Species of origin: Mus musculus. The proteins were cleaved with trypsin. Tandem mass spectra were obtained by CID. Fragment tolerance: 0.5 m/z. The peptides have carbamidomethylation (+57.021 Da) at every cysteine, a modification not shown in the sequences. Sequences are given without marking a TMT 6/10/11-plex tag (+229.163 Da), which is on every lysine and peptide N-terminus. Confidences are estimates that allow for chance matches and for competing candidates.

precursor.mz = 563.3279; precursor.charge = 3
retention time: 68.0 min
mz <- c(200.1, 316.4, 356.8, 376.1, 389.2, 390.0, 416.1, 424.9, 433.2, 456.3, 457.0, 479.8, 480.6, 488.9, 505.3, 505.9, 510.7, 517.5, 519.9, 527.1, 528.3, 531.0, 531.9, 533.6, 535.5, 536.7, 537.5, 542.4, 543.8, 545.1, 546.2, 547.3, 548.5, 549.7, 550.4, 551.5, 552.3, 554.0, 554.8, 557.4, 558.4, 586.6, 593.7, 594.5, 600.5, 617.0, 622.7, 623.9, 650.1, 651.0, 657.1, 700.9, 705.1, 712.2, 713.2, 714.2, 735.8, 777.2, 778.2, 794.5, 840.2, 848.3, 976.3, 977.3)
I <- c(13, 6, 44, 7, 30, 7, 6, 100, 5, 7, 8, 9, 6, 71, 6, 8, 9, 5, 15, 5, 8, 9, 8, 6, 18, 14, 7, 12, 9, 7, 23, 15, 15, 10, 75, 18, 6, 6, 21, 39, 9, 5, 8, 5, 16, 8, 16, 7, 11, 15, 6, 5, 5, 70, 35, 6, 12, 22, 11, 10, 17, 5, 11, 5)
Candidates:
- GAFSGQAQPLLTLR, high, 99%
Mods: only the fixed ones
Calculated monoisotopic mass: 1686.9620 Da
Precursor mass error: -0.1 ppm
Intensity explained: 51%
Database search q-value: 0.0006
From protein: TBC1 domain family member 5 (Tbc1d5, Q80XQ2)
Protein positions: 747-760
Precursor neutral mass: 1686.962 Da
Labelled peaks: 356.8 [y6 2+], 389.2 [y3 or b6 2+], 424.9 [b7 2+], 456.3 [y8 2+], 479.8 [b8-H2O 2+], 488.9 [b8 2+], 505.3 [b3], 548.5 [y10 2+], 557.4 [p-H2O 3+], 593.7 [b10 2+], 650.1 [b11 2+], 712.2 [y6], 713.2 [y6 iso1], 777.2 [b6], 778.2 [b6 iso1], 840.2 [y7], 848.3 [b7], 976.3 [b8], 977.3 [b8 iso1]